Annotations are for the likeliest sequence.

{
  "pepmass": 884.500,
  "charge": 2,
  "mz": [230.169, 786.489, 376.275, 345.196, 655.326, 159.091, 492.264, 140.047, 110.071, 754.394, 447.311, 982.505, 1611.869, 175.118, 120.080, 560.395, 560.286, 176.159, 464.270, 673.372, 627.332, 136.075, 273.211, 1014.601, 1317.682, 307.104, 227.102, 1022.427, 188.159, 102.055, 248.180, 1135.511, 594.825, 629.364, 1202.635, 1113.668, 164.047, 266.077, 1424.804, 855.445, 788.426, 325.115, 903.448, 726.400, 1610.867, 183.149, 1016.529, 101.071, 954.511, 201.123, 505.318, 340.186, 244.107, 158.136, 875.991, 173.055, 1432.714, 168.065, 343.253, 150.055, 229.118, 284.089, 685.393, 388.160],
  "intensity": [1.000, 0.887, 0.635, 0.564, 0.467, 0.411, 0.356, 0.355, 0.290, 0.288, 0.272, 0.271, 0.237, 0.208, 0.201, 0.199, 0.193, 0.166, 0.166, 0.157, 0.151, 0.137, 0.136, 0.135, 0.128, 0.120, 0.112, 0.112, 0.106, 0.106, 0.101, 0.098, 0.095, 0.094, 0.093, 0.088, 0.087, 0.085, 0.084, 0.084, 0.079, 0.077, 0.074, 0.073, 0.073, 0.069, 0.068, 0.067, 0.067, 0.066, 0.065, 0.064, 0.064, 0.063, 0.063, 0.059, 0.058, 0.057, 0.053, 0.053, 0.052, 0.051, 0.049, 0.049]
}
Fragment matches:
| m/z | ion |
|---|---|
| 376.275 | y(1) +K[TMT6plex] |
| 447.311 | y(2) +A |
| 560.395 | y(3) +L |
| 786.489 | y(5) +PE |
| 1014.601 | y(7) +EV |
| 1113.668 | y(8) +V |
| 345.196 | b(1) +[TMT6plex]-D |
| 492.264 | b(2) +F |
| 655.326 | b(3) +Y |
| 754.394 | b(4) +V |
| 982.505 | b(6) +EV |
| 464.270 | a(2) |
| 627.332 | a(3) |
| 726.400 | a(4) |
| 954.511 | a(6) |
| 875.991 | prec-NH3^2+ |
| 201.123 | int(VE-CO) |
| 227.102 | int(PE) |
| 229.118 | int(VE) |
| 340.186 | int(PEL) |
| 102.055 | immonium E |
| 120.080 | immonium F |
| 136.075 | immonium Y |
| 230.169 | intact tag |
Sequence: [TMT6plex]-DFYVEVPELAK[TMT6plex]
ID confidence: 0.99
Chemical formula: C78[13C]8H132N14[15N]2O23
Calculated monoisotopic mass: 1766.9860 Da
Cleavages seen: 8 of 10
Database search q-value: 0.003
Observed mass: 1766.985 Da

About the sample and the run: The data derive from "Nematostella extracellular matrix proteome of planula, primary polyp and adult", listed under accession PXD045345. The sample under study is from Nematostella vectensis. Recorded for this sample: material: decellularized mesoglea (extracellular matrix). The protease here was trypsin. Mass spectrometer: Q Exactive.